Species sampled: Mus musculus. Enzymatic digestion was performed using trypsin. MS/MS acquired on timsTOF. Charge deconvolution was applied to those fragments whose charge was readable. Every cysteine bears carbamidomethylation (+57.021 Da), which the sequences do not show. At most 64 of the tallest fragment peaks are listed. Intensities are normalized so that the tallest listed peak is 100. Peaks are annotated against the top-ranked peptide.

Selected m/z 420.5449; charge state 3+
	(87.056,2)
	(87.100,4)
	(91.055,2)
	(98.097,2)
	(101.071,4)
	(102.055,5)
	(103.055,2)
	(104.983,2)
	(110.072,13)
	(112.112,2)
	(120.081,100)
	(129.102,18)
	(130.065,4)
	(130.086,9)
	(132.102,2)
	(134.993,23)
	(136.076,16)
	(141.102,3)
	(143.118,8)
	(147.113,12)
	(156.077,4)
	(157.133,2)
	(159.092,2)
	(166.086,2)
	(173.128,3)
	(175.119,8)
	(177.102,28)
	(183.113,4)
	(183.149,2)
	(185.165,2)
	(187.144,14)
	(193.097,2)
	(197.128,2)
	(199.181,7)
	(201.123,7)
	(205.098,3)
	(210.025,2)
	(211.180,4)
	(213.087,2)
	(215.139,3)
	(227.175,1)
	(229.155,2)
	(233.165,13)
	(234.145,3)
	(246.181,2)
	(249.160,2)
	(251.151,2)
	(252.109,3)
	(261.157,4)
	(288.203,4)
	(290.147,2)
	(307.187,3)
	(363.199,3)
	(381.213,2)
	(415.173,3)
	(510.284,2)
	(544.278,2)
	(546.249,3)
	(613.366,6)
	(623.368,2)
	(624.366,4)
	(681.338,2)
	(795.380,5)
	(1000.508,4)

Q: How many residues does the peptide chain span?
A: Peptide length = 10 residues.

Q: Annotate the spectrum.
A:
87.056,Imm-N
110.072,Imm-H
120.081,Imm-F
129.102,y1-H2O
130.086,y1-NH3
136.076,Imm-Y
147.113,y1
177.102,a2
205.098,b2
234.145,y2
252.109,internal-NH
381.213,y3
415.173,internal-NHY
544.278,y4
681.338,y5
795.380,y6

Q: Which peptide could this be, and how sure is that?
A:
1. GFFLNHYFSK (prob. 0.99)

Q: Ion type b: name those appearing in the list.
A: b2.

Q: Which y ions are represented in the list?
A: y1, y2, y3, y4, y5 and y6.